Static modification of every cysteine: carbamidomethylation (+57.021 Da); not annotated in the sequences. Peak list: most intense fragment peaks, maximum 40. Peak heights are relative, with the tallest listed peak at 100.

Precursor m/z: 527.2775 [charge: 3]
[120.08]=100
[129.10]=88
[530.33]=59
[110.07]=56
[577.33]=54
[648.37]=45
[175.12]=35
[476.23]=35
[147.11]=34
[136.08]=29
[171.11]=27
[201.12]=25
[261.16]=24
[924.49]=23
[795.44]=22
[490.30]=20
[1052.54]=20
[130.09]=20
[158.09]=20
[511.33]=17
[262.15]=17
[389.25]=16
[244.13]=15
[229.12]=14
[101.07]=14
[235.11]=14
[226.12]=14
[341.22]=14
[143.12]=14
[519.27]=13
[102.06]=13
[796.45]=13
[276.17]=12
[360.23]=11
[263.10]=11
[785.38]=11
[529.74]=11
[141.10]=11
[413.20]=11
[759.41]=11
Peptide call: IGNDKQEFASTITR, high, 99%
Error: +6.6 ppm | Intensity explained: 45% | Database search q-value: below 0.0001 | Measured neutral mass: 1578.811 Da
Peak annotations:
[120.08]=100 "imm F"
[129.10]=88 "n/a"
[530.33]=59 "n/a"
[110.07]=56 "n/a"
[577.33]=54 "y5+"
[648.37]=45 "y6+"
[175.12]=35 "y1+"
[476.23]=35 "n/a"
[147.11]=34 "n/a"
[136.08]=29 "n/a"
[171.11]=27 "b2+"
[201.12]=25 "n/a"
[261.16]=24 "n/a"
[924.49]=23 "y8+"
[795.44]=22 "y7+"
[490.30]=20 "y4+"
[1052.54]=20 "y9+"
[130.09]=20 "n/a"
[158.09]=20 "y1-NH3+"
[511.33]=17 "n/a"
[262.15]=17 "n/a"
[389.25]=16 "y3+"
[244.13]=15 "internal DK"
[229.12]=14 "n/a"
[101.07]=14 "imm Q"
[235.11]=14 "n/a"
[226.12]=14 "n/a"
[341.22]=14 "n/a"
[143.12]=14 "a2+"
[519.27]=13 "n/a"
[102.06]=13 "imm E"
[796.45]=13 "n/a"
[276.17]=12 "y2+"
[360.23]=11 "n/a"
[263.10]=11 "n/a"
[785.38]=11 "b7+"
[529.74]=11 "n/a"
[141.10]=11 "n/a"
[413.20]=11 "n/a"
[759.41]=11 "n/a"

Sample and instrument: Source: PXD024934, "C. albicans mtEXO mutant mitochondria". Organism(s): Candida albicans. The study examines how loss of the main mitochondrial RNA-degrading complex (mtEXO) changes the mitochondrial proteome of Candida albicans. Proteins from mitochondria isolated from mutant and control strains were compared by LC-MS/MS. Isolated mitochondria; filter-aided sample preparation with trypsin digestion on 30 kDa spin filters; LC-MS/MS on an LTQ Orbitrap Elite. The sample: material: isolated mitochondria; extract: FASP trypsin digest. Proteins were cut into peptides with trypsin. Peptides were fragmented with HCD and the spectra were recorded on LTQ Orbitrap Elite.